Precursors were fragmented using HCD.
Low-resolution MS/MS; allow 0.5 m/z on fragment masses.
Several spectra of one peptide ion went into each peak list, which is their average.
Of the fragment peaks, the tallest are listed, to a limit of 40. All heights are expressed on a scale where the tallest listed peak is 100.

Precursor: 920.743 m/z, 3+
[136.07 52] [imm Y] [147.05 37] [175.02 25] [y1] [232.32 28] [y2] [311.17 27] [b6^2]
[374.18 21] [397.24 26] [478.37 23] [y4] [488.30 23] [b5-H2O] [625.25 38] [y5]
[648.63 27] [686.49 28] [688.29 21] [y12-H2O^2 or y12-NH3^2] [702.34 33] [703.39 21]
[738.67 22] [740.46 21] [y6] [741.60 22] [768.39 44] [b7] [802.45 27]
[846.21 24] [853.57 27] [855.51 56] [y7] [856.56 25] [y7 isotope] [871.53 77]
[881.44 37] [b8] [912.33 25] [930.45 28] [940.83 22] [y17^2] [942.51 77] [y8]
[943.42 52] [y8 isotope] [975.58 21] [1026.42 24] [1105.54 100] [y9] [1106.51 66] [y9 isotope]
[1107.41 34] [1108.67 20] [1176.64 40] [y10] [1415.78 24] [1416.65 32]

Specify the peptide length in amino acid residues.
Length: 25 residues.

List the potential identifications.
ALGYTDM[Oxidation]LPEFGGDTAYSDDFFVGR
Certainty: 0.99

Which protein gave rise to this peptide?
Outer membrane porin F (ompF, P02931), residues 130 to 154.

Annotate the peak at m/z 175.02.
m/z 175.02 is assigned as y1, that is, the last residue (R), charge 1+.

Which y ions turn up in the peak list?
y1, y2, y4, y5, y6, y7, y8, y9, y10 and y17.